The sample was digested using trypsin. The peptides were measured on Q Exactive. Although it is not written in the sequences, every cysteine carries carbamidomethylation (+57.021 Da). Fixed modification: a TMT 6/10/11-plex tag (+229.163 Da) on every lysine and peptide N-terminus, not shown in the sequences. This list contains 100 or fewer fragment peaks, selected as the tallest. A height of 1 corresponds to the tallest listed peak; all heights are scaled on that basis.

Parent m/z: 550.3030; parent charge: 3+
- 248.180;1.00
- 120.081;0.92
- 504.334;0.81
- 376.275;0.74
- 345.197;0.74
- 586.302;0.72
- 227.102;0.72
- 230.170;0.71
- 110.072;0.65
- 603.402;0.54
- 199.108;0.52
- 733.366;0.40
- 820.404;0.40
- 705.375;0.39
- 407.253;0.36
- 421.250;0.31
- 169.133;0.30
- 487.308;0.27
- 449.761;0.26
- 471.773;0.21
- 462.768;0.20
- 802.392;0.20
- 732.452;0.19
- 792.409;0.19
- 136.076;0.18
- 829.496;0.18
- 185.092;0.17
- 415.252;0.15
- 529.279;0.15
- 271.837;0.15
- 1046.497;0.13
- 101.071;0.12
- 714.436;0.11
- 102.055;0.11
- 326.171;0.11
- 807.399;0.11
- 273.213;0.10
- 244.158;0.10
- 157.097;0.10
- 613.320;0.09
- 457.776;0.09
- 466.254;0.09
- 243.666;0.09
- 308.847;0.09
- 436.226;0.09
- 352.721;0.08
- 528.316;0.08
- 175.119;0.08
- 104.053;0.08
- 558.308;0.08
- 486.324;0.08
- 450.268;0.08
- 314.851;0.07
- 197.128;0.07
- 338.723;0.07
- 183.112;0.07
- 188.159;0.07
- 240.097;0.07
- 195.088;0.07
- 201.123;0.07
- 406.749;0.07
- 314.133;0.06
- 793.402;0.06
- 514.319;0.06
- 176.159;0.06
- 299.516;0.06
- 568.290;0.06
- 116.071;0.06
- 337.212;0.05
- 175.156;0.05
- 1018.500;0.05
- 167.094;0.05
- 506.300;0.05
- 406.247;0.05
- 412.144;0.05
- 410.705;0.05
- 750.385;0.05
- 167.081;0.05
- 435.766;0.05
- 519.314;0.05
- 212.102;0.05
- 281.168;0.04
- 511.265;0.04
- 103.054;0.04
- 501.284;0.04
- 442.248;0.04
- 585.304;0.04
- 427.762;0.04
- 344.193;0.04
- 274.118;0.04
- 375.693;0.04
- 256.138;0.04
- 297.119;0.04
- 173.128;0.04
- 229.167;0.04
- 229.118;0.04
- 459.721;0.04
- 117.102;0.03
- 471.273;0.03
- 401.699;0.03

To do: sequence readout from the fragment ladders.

At charge 3+, a precursor m/z of 550.3030 gives a neutral mass of 1647.887 Da.

y ladder (C-terminus first), start = water + proton (19.018):
y1 376.275: +357.257 = K(+229.16)
y2 504.334: +128.059 = Q
y3 603.402: +99.068 = V
y5 829.496: +226.094 = a gap that may be E + P (this step gives no order)
Going from the last y ion to the whole peptide (MH+): 819.40 = a gap that this step does not resolve

The b-ion series, read from the N-terminus, with a start of 1.007 (one proton):
b1 345.197: +344.190 = D with the terminal +229.16
b2 442.248: +97.051 = P
b3 529.279: +87.031 = S
b4 586.302: +57.023 = G
b5 733.366: +147.064 = F
b6 820.404: +87.038 = S
b8 1046.497: +226.093 = a gap that may be E + P (this step gives no order)
Gap from the last b ion to MH+ - H2O: 584.39 = a gap that this step does not resolve

Result: DPSGFS[226.093 Da]VQK, incomplete where a mass is shown.

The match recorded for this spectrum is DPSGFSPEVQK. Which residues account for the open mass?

226.093: PE, 226.095 by calculation
Calculated mass 1647.887 Da; observed 1647.887 Da.

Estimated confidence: secure, 99%
Fragment assignments:
101.071	immonium Q
102.055	immonium E
120.081	immonium F
157.097	int PS-CO
167.081	int PS-H2O
185.092	int PS
199.108	int PE-CO
201.123	int EV-CO
227.102	int PE
229.118	int EV
230.170	tag ion
244.158	y(2)-NH3++
314.133	int SPE
326.171	int PEV
345.197	b(1)
376.275	y(1)
406.247	y(5)-H2O++
415.252	y(5)++
442.248	b(2)
449.761	y(6)-H2O++
486.324	y(2)-H2O
487.308	y(2)-NH3
501.284	a(3)
504.334	y(2)
511.265	b(3)-H2O
529.279	b(3)
558.308	a(4)
568.290	b(4)-H2O
586.302	b(4)
603.402	y(3)
705.375	a(5)
714.436	y(4)-H2O
733.366	b(5)
792.409	a(6)
802.392	b(6)-H2O
820.404	b(6)
829.496	y(5)
1018.500	a(8)
1046.497	b(8)